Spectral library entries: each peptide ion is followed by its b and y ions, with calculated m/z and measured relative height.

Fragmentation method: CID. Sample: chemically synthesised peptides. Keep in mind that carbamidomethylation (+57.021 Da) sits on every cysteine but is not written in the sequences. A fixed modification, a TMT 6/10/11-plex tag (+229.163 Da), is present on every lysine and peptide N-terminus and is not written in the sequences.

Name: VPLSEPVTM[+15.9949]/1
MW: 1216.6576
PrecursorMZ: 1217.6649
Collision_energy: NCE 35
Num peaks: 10
426.291 1 b2
463.222 13 y4
539.375 8 b3
626.407 11 b4
679.297 2 y6
755.450 100 b5
852.503 6 b6
889.434 70 y8
951.571 33 b7
1052.619 40 b8

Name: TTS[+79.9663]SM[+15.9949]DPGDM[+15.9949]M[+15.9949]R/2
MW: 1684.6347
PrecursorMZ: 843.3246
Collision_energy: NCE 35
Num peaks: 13
331.218 2 b1
432.266 2 b2
469.190 9 y3
584.217 1 y4
599.264 12 b3
641.238 1 y5
678.219 1 y11++
686.296 4 b4
738.291 100 y6
853.318 2 y7
948.358 77 b6
1087.385 6 y9
1217.459 10 b9

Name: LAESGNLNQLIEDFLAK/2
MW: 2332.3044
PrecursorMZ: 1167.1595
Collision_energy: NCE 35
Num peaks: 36
343.254 9 b1
376.276 24 y1
414.291 12 b2
447.313 30 y2
543.334 32 b3
560.397 17 y3
630.366 15 b4
687.387 8 b5
707.465 100 y4
766.948 1 y11++
801.430 31 b6
822.492 29 y5
823.969 1 y12++
895.996 2 y14++
914.514 40 b7
951.535 58 y6
996.036 4 y16++
1028.557 28 b8
1064.619 38 y7
1156.616 17 b9
1177.703 20 y8
1269.700 42 b10
1305.762 14 y9
1382.784 47 b11
1419.804 48 y10
1511.827 33 b12
1532.889 17 y11
1626.854 92 b13
1646.932 8 y12
1703.953 18 y13
1773.922 21 b14
1790.985 36 y14
1887.006 26 b15
1920.028 11 y15
1958.043 27 b16
1991.065 20 y16

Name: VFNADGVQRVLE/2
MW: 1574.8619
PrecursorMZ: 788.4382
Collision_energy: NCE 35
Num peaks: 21
329.239 11 b1
476.307 6 b2
516.314 3 y4
590.350 9 b3
608.835 32 b9++
624.323 1 y11++
644.373 11 y5
658.370 23 b10++
661.387 7 b4
714.912 38 b11++
743.441 3 y6
776.414 78 b5
800.462 100 y7
833.435 7 b6
915.489 8 y8
932.504 14 b7
986.527 5 y9
1060.562 6 b8
1100.569 9 y10
1247.638 24 y11
1315.732 1 b10

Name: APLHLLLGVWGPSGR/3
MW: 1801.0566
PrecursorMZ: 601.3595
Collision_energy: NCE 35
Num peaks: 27
301.207 1 b1
324.705 36 b4++
381.247 75 b5++
398.260 1 b2
416.225 23 y4
437.789 91 b6++
473.247 56 y5
494.331 38 b7++
511.344 18 b3
521.296 1 y10++
522.842 100 b8++
572.376 73 b9++
577.838 2 y11++
648.403 7 b4
659.326 60 y6
665.416 62 b10++
693.927 57 b11++
758.394 15 y7
761.487 2 b5
785.969 1 b13++
814.480 1 b14++
815.416 62 y8
874.571 1 b6
928.500 21 y9
1041.584 8 y10
1044.677 2 b8
1154.668 2 y11

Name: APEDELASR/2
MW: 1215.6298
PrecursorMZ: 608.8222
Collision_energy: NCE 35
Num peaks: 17
175.119 2 y1
262.151 1 y2
301.207 34 b1
333.188 2 y3
398.260 2 b2
446.272 31 y4
458.722 3 y8++
527.303 16 b3
575.315 92 y5
642.330 87 b4
690.342 16 y6
771.372 41 b5
819.384 1 y7
884.456 16 b6
916.437 100 y8
955.493 20 b7
1042.525 15 b8

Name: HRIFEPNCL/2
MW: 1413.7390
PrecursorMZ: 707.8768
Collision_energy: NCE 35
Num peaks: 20
292.133 11 y2
367.229 5 b1
392.245 9 b4++
406.175 4 y3
456.766 39 b5++
503.228 49 y4
505.293 13 b6++
523.330 11 b2
524.766 3 y8++
562.314 25 b7++
632.271 3 y5
636.414 9 b3
642.329 36 b8++
779.339 2 y6
783.483 25 b4
892.423 2 y7
912.525 100 b5
1009.578 2 b6
1048.524 12 y8
1123.621 13 b7

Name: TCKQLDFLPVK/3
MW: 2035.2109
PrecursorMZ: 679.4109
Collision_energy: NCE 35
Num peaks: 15
286.702 1 y3++
376.276 6 y1
424.757 1 b3++
475.344 4 y2
488.786 6 b4++
545.328 8 b5++
572.397 39 y3
594.863 1 y8++
602.842 100 b6++
685.481 4 y4
732.918 61 b8++
830.978 1 b10++
832.549 15 y5
947.576 3 y6
1464.828 1 b8

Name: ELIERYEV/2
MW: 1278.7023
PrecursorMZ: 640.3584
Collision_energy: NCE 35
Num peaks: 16
247.129 1 y2
359.213 38 b1
410.192 2 y3
435.766 100 b5++
472.297 35 b2
517.298 31 b6++
566.293 50 y4
581.819 99 b7++
585.381 55 b3
695.336 12 y5
714.424 65 b4
808.420 21 y6
870.525 3 b5
921.504 39 y7
1033.588 5 b6
1162.631 1 b7